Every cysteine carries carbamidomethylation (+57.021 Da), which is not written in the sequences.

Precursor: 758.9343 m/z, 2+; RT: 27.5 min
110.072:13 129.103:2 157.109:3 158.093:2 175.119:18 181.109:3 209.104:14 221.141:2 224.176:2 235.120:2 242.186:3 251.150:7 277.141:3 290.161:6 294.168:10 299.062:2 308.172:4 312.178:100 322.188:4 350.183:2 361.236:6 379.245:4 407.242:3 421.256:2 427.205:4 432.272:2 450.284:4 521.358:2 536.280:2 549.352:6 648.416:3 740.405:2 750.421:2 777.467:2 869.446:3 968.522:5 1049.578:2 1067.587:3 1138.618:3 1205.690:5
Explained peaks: 175.12 is y_1 +R, 312.18 is y_2 +H, 427.21 is y_3 +N(deam), 740.41 is y_6 +TLV, 869.45 is y_7 +E, 968.52 is y_8 +V, 1067.59 is y_9 +V, 1138.62 is y_10 +A, 242.19 is b_2 +KL, 379.25 is b_3 +H, 450.28 is b_4 +A, 549.35 is b_5 +V, 648.42 is b_6 +V, 777.47 is b_7 +E, 1205.69 is b_11, 157.11 is y_1-H2O, 158.09 is y_1-NH3, 294.17 is y_2-H2O, 1049.58 is y_9-H2O, 224.18 is b_2-H2O, 361.24 is b_3-H2O, 432.27 is b_4-H2O, 521.36 is a_5, 750.42 is precursor-NH3++, 181.11 is internal HA-CO, 209.10 is internal HA, 251.15 is internal LH, 308.17 is internal HAV, 322.19 is internal LHA, 407.24 is internal HAVV, 421.26 is internal LHAV, 110.07 is immonium H
First choice: KLHAVVETLVN(deam)HR (0.99)
PTMs: deamidation on N11; Chemical formula: C67H113N21O19; Theoretical neutral mass: 1515.8522 Da; Precursor mass error: +1.2 ppm; Source protein: Sorting nexin-1 (SNX1, Q13596); Position in protein: 325-337; Species: Homo sapiens; Neutral mass: 1515.854 Da; Order not fixed by the main ion series: K1-L2, T8-V10

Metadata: organism=Homo sapiens. Cleaved with trypsin. MS2 fragmentation method: HCD.